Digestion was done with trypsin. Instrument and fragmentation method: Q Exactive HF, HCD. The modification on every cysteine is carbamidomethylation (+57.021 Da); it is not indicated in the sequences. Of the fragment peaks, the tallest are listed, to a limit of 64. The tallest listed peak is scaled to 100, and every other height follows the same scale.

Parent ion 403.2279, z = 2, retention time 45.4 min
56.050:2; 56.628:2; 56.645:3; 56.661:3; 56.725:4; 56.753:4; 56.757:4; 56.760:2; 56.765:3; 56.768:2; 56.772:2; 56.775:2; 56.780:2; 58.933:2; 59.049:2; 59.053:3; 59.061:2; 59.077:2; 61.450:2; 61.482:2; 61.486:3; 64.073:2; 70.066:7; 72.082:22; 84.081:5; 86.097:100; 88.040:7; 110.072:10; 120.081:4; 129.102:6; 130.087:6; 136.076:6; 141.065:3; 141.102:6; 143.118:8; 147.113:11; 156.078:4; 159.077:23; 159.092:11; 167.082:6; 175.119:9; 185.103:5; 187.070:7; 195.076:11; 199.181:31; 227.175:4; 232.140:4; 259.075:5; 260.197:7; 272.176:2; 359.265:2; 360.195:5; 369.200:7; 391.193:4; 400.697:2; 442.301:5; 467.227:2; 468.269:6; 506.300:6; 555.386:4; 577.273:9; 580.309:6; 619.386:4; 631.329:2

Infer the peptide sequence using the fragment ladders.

Neutral precursor mass: 804.441 Da, from m/z 403.2279 at charge 2+.

y ladder, starting at 19.018 for water plus a proton, read from the C-terminus:
y1 147.113: +128.095 = K
y2 260.197: +113.084 = L/I
y3 359.265: +99.068 = V
y4 506.300: +147.035 = M(+15.99)
y5 619.386: +113.086 = L/I
Going from the last y ion to the whole peptide (MH+): 186.06 = possibly W, or A + D, or E + G

These singly charged ions give only part of the sequence: <gap 186.06>LM[Oxidation]VLK. Any L could be I.

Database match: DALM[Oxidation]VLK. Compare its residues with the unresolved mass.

- DA: calculated 186.064, observed 186.06
Total: 804.442 Da calculated, 804.441 Da from the precursor.

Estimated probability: 99%
Fragment ions: {"72.082": "V immonium", "84.081": "K-NH3 immonium", "86.097": "L/I immonium", "88.040": "a1", "129.102": "y1-H2O", "130.087": "y1-NH3", "147.113": "y1", "159.077": "a2", "187.070": "b2", "260.197": "y2", "359.265": "y3", "360.195": "LM[Oxidation]V internal", "442.301": "y4-CH4SO", "506.300": "y4", "555.386": "y5-CH4SO", "619.386": "y5"}